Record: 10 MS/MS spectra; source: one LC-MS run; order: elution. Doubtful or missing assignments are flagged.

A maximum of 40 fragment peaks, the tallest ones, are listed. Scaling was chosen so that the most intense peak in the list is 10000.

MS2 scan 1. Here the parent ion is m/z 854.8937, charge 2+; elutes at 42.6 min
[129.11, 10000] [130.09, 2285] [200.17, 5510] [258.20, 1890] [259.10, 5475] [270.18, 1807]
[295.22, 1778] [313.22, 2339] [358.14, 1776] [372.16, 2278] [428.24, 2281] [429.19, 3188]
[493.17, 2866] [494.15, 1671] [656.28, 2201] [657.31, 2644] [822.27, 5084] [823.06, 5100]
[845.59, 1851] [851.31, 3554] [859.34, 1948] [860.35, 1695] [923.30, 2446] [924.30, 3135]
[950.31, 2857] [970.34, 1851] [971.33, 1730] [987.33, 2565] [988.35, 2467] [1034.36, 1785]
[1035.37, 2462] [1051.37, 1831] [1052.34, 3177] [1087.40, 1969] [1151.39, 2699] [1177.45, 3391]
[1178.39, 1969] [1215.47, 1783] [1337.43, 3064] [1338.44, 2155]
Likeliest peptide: (+57.02)-SNIC(+57.02)GGLVTQESC(+57.02)AR [70%]; other [30%]
Neutral mass: 1707.773 Da
Ions assigned:
| m/z | ion |
|---|---|
| 493.17 | y4 |
| 851.31 | y7 |
| 950.31 | y8 |
| 1177.45 | y11 |
| 1337.43 | y12 |
| 259.10 | b2 |
| 372.16 | b3 |
| 1087.40 | b10 |
| 845.59 | p-H2O++ |
| 1178.39 | y11 13C |
| 1338.44 | y12 13C |

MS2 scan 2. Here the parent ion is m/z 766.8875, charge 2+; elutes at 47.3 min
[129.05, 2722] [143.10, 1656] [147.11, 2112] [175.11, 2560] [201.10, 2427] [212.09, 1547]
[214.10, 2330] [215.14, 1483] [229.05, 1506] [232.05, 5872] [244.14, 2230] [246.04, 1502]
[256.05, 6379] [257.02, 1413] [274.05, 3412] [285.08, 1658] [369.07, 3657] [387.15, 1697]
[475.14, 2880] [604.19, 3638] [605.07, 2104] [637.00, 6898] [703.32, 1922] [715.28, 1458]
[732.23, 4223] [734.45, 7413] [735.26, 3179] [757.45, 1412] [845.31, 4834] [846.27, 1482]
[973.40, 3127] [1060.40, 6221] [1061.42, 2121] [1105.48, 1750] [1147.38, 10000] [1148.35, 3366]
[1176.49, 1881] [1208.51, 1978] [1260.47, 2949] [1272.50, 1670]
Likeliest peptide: C(+57.02)VPNLM(+15.99)LQQTSPK at M+1 [45%]; other [55%]
Neutral mass: 1531.760 Da (M+1 peak)
Ions assigned:
| m/z | ion |
|---|---|
| 147.11 | y1 |
| 244.14 | y2 |
| 475.14 | y8++ |
| 1272.50 | y11 |
| 637.00 | y11++ |
| 129.05 | y1-H2O |
| 232.05 | a2 |
| 703.32 | a6 |
| 757.45 | p-H2O++ |

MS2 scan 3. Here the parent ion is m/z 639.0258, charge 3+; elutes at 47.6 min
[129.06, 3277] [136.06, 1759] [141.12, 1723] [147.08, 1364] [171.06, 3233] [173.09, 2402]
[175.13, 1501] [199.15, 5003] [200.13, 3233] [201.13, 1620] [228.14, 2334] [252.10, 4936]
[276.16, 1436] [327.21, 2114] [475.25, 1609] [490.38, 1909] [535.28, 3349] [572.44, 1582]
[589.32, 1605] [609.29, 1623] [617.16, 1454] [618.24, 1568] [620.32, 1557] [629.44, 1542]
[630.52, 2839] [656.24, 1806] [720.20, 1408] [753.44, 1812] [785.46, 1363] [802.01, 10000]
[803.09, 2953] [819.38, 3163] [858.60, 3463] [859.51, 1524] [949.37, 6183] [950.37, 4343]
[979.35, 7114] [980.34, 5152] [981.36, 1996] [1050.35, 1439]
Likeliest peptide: VVLPSKDDIKTEAIETR at M+1 [90%]
Modifications: none | Chemical formula: C83H144N22O29 | Matched intensity: 33% | Protein match: Thypedin (A0A913YEG0) | Neutral mass: 1914.056 Da (M+1 peak)
Ions assigned:
| m/z | ion |
|---|---|
| 175.13 | y1 |
| 276.16 | y2 |
| 589.32 | y5 |
| 819.38 | y7 |
| 753.44 | y13++ |
| 802.01 | y14++ |
| 535.28 | y14+++ |
| 858.60 | y15++ |
| 199.15 | b2 |
| 475.25 | b9-H2O++ |
| 171.06 | a2 |

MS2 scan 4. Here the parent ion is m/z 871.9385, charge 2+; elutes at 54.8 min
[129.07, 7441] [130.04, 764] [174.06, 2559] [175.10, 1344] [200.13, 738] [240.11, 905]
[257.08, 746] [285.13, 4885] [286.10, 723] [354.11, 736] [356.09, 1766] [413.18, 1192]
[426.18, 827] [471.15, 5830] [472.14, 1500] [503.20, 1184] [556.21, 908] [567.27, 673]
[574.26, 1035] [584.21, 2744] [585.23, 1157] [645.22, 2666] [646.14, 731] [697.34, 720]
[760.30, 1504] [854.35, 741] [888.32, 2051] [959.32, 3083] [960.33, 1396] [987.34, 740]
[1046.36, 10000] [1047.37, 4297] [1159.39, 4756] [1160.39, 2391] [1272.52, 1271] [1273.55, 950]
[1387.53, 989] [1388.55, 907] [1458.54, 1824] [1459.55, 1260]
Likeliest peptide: (+57.02)-VQADLLSAQDAAGAAER [70%]; other [30%]
Neutral mass: 1741.862 Da
Ions assigned:
| m/z | ion |
|---|---|
| 503.20 | y5 |
| 574.26 | y6 |
| 645.22 | y7 |
| 760.30 | y8 |
| 888.32 | y9 |
| 959.32 | y10 |
| 1046.36 | y11 |
| 1159.39 | y12 |
| 1272.52 | y13 |
| 1387.53 | y14 |
| 1458.54 | y15 |
| 285.13 | b2 |
| 356.09 | b3 |
| 471.15 | b4 |
| 584.21 | b5 |
| 697.34 | b6 |
| 567.27 | b5-NH3 |
| 129.07 | a1 |
| 257.08 | a2 |
| 556.21 | a5 or y6-H2O |
| 472.14 | b4 13C |
| 585.23 | b5 13C |
| 646.14 | y7 13C |
| 960.33 | y10 13C |
| 1047.37 | y11 13C |
| 1160.39 | y12 13C |
| 1273.55 | y13 13C |
| 1388.55 | y14 13C |
| 1459.55 | y15 13C |

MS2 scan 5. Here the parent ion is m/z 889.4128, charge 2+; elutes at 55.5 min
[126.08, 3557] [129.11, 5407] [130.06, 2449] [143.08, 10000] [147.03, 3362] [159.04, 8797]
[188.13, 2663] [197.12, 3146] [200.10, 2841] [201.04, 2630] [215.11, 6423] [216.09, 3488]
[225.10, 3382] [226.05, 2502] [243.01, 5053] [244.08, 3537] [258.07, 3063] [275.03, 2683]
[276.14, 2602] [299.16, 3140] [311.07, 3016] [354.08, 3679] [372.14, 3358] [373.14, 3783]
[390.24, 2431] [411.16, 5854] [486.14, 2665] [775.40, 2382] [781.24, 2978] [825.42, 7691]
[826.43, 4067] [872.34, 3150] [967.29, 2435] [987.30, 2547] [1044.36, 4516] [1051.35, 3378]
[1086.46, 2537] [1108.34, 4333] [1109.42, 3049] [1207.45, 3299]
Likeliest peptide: ELEAQVDAM(+15.99)EAE(+57.02)LEK [35%]; ELEAQVDAM(+15.99)E(+57.02)AELEK [30%]; other [35%]
The peaks do not settle the modification site.
Neutral mass: 1776.811 Da
Ions assigned (best match):
| m/z | ion |
|---|---|
| 147.03 | y1 |
| 775.40 | y6 |
| 1108.34 | y9 |
| 1207.45 | y10 |
| 243.01 | b2 |
| 372.14 | b3 |
| 129.11 | y1-H2O |
| 225.10 | b2-H2O |
| 354.08 | b3-H2O |
| 215.11 | a2 |
| 1109.42 | y9 13C |

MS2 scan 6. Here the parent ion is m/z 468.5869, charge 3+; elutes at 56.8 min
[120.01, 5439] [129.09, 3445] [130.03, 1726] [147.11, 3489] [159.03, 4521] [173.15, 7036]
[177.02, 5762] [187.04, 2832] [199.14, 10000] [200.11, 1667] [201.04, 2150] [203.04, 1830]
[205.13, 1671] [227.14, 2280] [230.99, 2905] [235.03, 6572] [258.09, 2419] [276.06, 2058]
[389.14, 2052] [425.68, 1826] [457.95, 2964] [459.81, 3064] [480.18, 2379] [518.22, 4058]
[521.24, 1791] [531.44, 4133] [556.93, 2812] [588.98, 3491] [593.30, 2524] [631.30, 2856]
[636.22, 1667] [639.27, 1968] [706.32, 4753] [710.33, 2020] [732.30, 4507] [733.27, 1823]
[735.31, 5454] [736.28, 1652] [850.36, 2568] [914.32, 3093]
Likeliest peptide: LIDFGM(+15.99)AHIIEK at M+1 [99%]
Modifications: oxidation on M6 | Chemical formula: C64H103N15O18S | Matched intensity: 37% | Protein match: non-specific serine/threonine protein kinase (A0A913YCT5) | Neutral mass: 1402.739 Da (M+1 peak)
Ions assigned:
| m/z | ion |
|---|---|
| 147.11 | y1 |
| 276.06 | y2 |
| 389.14 | y3 |
| 639.27 | y5 |
| 710.33 | y6 |
| 914.32 | y8 |
| 457.95 | y8++ |
| 531.44 | y9++ |
| 588.98 | y10++ |
| 227.14 | b2 |
| 129.09 | y1-H2O |
| 258.09 | y2-H2O |
| 199.14 | a2 |
| 120.01 | imm. F |

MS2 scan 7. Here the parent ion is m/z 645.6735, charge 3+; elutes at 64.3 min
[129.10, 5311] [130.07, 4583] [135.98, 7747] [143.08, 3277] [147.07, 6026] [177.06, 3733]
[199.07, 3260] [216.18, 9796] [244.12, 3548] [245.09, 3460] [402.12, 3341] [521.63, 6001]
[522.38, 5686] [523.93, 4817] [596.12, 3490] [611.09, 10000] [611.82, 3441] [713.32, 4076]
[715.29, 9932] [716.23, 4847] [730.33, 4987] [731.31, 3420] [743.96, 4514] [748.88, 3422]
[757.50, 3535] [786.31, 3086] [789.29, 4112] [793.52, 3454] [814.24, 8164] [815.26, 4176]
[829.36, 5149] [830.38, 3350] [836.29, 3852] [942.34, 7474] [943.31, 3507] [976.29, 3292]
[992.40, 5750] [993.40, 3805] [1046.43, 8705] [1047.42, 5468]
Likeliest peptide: DTRPTSGVQYVQQVLDK at M+1 [90%]
Modifications: none | Chemical formula: C83H136N24O29 | Matched intensity: 38% | Neutral mass: 1933.999 Da (M+1 peak)
Ions assigned:
| m/z | ion |
|---|---|
| 147.07 | y1 |
| 730.33 | y6 |
| 829.36 | y7 |
| 992.40 | y8 |
| 715.29 | b7 |
| 814.24 | b8 |
| 942.34 | b9 |
| 135.98 | imm. Y |
| 716.23 | b7 13C |
| 815.26 | b8 13C |
| 830.38 | y7 13C |
| 943.31 | b9 13C |
| 993.40 | y8 13C |

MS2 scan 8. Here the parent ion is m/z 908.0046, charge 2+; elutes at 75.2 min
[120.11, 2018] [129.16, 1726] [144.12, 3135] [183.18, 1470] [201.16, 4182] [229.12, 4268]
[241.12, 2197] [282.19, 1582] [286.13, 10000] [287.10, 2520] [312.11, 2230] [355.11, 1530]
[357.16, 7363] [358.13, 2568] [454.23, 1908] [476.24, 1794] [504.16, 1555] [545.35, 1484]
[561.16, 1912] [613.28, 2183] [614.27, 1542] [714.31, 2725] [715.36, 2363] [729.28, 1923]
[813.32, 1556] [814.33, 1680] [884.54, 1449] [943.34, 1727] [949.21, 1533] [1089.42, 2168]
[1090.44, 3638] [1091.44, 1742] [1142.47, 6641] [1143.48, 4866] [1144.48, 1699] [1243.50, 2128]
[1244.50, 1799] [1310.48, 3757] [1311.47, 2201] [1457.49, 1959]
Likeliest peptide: VTVTGLTPYSSYTLAIK at M+1 [90%]
Modifications: none | Chemical formula: C84H136N18O26 | Matched intensity: 25% | Protein match: Neuroglian-like (A0A913YNL4) | Neutral mass: 1813.995 Da (M+1 peak)
Ions assigned:
| m/z | ion |
|---|---|
| 545.35 | y5 |
| 1142.47 | y10 |
| 1243.50 | y11 |
| 201.16 | b2 |
| 613.28 | y11-H2O++ |
| 183.18 | b2-H2O |
| 282.19 | b3-H2O |
| 1143.48 | y10 13C |
| 1244.50 | y11 13C |

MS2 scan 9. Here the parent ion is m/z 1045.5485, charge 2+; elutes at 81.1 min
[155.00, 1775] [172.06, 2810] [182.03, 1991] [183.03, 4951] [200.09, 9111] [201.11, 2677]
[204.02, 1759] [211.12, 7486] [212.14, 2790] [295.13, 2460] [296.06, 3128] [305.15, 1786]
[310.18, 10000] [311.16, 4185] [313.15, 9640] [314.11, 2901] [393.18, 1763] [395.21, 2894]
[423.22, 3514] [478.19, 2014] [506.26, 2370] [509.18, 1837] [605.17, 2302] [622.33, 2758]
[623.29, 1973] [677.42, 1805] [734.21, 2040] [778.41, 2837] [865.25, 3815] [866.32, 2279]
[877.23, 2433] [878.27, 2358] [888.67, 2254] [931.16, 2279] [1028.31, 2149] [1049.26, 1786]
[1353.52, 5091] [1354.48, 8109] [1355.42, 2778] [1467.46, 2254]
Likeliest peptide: QAIPLVLPNNYSWDATTGK at M+2 [99%]
Modifications: none | Chemical formula: C95H146N24O29 | Matched intensity: 48% | Protein match: GB1/RHD3-type G domain-containing protein (A0A913Y4C6) | Neutral mass: 2089.082 Da (M+2 peak)
Ions assigned:
| m/z | ion |
|---|---|
| 204.02 | y2 |
| 305.15 | y3 |
| 778.41 | y7 |
| 865.25 | y8 |
| 1028.31 | y9 |
| 1353.52 | y12 |
| 677.42 | y12++ |
| 888.67 | y16++ |
| 200.09 | b2 |
| 313.15 | b3 |
| 622.33 | b6 |
| 182.03 | b2-H2O |
| 183.03 | b2-NH3 |
| 295.13 | b3-H2O |
| 296.06 | b3-NH3 |
| 393.18 | b4-NH3 |
| 506.26 | b5-NH3 |
| 172.06 | a2 |
| 866.32 | y8 13C |

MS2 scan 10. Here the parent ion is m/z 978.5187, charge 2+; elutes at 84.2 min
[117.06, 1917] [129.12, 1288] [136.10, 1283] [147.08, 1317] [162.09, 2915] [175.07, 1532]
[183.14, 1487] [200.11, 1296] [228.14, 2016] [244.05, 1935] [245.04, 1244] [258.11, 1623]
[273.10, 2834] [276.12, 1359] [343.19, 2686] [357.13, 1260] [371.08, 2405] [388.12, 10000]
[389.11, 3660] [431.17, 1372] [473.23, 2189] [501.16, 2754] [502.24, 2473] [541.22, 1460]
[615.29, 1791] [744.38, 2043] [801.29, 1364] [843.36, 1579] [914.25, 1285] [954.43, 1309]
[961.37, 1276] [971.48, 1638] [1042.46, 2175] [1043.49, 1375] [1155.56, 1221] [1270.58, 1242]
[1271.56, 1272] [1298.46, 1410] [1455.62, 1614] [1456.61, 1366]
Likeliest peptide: (+57.02)-SQDIGQDLAQVELLIEK [70%]; other [30%]
Neutral mass: 1955.023 Da
Ions assigned:
| m/z | ion |
|---|---|
| 147.08 | y1 |
| 276.12 | y2 |
| 502.24 | y4 |
| 615.29 | y5 |
| 744.38 | y6 |
| 843.36 | y7 |
| 971.48 | y8 |
| 1042.46 | y9 |
| 1155.56 | y10 |
| 1270.58 | y11 |
| 1455.62 | y13 |
| 273.10 | b2 |
| 388.12 | b3 |
| 501.16 | b4 |
| 801.29 | b7 |
| 914.25 | b8 |
| 258.11 | y2-H2O |
| 954.43 | y8-NH3 |
| 371.08 | b3-NH3 |
| 541.22 | b5-NH3 |
| 117.06 | a1 |
| 473.23 | a4 |
| 1043.49 | y9 13C |
| 1456.61 | y13 13C |

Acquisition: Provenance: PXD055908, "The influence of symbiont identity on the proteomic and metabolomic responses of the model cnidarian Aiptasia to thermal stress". Sample: Exaiptasia diaphana. Experimental condition: material: host tissue fraction (symbionts removed). The protein sample was treated with trypsin for digestion. Measured on Orbitrap Fusion Lumos (HCD). Fragment masses are of low resolution, good to about 0.5 m/z.